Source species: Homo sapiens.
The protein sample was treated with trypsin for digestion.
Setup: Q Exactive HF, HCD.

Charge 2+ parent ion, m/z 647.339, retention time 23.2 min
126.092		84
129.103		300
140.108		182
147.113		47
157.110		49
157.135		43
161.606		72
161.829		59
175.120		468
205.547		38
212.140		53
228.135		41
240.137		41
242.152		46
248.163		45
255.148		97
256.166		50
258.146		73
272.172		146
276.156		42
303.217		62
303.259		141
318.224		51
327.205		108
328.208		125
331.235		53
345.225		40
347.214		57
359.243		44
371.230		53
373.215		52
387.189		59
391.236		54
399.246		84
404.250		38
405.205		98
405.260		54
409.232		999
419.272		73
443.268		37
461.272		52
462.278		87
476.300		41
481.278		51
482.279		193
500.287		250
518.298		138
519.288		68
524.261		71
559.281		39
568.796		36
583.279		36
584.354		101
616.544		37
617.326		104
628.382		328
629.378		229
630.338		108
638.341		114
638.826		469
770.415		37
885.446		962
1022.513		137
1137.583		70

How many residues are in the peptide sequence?
The peptide has 10 residues.

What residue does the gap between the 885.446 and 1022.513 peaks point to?
The gap equals 137.067 and corresponds to histidine (H), which has a residue mass of 137.059.

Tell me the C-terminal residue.
Residue: arginine (R).

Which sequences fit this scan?
VKQEREDHPR (fairly high)

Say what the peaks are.
157.11 y1-H2O; 175.12 y1; 255.15 y2-NH3; 272.17 y2; 405.21 y6++; 409.23 y3; 524.26 y4; 638.83 parent-NH3++; 770.42 b6; 885.45 b7; 1022.51 b8

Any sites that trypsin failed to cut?
2 (after K2 and R5).

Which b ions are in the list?
b6, b7 and b8.

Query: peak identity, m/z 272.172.
The identity of the m/z 272.172 peak is y2: the last 2 residues (PR), charge 1+.